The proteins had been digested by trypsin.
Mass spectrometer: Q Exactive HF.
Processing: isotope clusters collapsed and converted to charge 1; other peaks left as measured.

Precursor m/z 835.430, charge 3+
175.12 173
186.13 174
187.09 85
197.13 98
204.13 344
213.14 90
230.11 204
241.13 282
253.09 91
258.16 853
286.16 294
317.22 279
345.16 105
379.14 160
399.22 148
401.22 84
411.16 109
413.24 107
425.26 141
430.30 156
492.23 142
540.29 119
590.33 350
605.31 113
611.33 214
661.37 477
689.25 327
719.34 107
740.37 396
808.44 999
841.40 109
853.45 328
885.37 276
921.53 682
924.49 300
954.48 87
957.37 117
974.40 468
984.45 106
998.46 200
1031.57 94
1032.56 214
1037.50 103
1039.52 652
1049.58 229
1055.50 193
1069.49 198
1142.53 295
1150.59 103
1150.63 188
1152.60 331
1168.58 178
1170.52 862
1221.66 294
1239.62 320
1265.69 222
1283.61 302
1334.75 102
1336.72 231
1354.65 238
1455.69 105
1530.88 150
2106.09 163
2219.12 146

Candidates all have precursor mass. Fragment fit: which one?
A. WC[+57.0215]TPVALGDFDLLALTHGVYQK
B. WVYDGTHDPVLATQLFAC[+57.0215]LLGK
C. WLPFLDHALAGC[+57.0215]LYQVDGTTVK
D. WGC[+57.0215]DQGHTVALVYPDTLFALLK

It's B: WVYDGTHDPVLATQLFAC[+57.0215]LLGK. Per candidate, the matched b and y ions number 0 for A, 18 for B, 3 for C and 0 for D.

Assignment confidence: 99%
Peak labels: 197.13 -> internal PV | 204.13 -> y2 | 230.11 -> internal TQ | 253.09 -> internal HD | 258.16 -> a2 | 286.16 -> b2 | 317.22 -> y3 | 345.16 -> internal AC[+57.0215]L | 379.14 -> internal FAC[+57.0215] | 411.16 -> internal DGTH | 430.30 -> y4 | 492.23 -> internal LFAC[+57.0215] | 590.33 -> y5 | 661.37 -> y6 | 719.34 -> b13-H2O++ | 808.44 -> y7 | 921.53 -> y8 | 974.40 -> b8 | 1032.56 -> y9-NH3 | 1049.58 -> y9 | 1142.53 -> a10 | 1150.59 -> y21-H2O++ | 1150.63 -> y10 | 1170.52 -> b10 | 1283.61 -> b11 | 1334.75 -> y12 | 1354.65 -> b12 | 1455.69 -> b13 | 1530.88 -> y14 | 2219.12 -> y20